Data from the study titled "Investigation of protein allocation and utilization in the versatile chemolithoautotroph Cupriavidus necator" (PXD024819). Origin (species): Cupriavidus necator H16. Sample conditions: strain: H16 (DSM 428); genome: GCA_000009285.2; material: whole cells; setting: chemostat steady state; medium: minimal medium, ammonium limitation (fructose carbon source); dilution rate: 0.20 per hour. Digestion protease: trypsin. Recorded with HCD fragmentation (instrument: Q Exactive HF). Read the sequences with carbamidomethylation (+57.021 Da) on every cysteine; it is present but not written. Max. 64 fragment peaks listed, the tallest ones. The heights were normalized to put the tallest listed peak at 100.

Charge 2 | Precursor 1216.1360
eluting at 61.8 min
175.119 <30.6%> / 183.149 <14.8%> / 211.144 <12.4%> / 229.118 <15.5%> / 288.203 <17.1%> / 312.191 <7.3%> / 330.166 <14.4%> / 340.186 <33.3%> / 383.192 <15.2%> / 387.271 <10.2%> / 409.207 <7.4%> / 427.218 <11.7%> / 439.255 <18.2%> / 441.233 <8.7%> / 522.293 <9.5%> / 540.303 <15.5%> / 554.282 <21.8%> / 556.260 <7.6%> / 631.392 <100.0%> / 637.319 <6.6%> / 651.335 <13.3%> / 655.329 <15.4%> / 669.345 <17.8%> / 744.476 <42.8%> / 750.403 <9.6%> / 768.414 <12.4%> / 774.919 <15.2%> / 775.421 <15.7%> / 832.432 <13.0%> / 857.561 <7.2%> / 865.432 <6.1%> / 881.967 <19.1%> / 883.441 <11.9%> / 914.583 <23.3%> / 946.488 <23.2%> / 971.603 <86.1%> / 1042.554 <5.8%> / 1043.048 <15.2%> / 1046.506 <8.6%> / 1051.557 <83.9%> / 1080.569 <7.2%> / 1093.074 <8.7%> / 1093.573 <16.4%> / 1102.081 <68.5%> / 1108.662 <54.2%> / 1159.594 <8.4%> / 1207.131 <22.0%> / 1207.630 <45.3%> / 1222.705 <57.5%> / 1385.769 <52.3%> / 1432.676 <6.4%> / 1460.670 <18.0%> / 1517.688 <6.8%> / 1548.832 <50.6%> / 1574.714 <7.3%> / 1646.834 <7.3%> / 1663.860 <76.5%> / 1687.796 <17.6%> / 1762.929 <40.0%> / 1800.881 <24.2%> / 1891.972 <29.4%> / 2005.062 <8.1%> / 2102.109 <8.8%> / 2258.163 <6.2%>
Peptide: IDTPIEVDYYNHGGILPFVLR
ID confidence: near certain, 99%
Chemical formula: C114H171N27O32 | Error: -0.4 ppm | Share of listed intensity explained: 96% | Cleavages seen: 19 of 20 | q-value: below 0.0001 | Protein: Aconitate hydratase (acnA, Q0K8F1) | Organism: Cupriavidus necator | Measured neutral mass: 2430.257 Da | Order taken from the database: P17-F18
Interpreted peaks: y1 = 175.119, PI-28 internal = 183.149, PI internal = 211.144, b2 = 229.118, y2 = 288.203, TPI internal = 312.191, b3 = 330.166, PIE internal = 340.186, y3 = 387.271, b4-18 = 409.207, b4 = 427.218, PIEV internal = 439.255, TPIE internal = 441.233, b5-18 = 522.293, b5 = 540.303, PIEVD internal = 554.282, y5 = 631.392, b6-18 = 651.335, b6 = 669.345, y6 = 744.476, b7-18 = 750.403, b7 = 768.414, y13(2+) = 774.919, y13(2+)+i = 775.421, y14(2+) = 832.432, y7 = 857.561, b8-18 = 865.432, y15(2+) = 881.967, b8 = 883.441, y8 = 914.583, y16(2+) = 946.488, y9 = 971.603, y18-18(2+) = 1042.554, y18-17(2+) = 1043.048, b9 = 1046.506, y18(2+) = 1051.557, y19-18(2+) = 1093.074, y19-17(2+) = 1093.573, y19(2+) = 1102.081, y10 = 1108.662, y20(2+) = 1159.594, precursor-18(2+) = 1207.131, precursor-17(2+) = 1207.630, y11 = 1222.705, y12 = 1385.769, a12 = 1432.676, b12 = 1460.670, b13 = 1517.688, y13 = 1548.832, b14 = 1574.714, y14-17 = 1646.834, y14 = 1663.860, b15 = 1687.796, y15 = 1762.929, b16 = 1800.881, y16 = 1891.972, y17 = 2005.062, y18 = 2102.109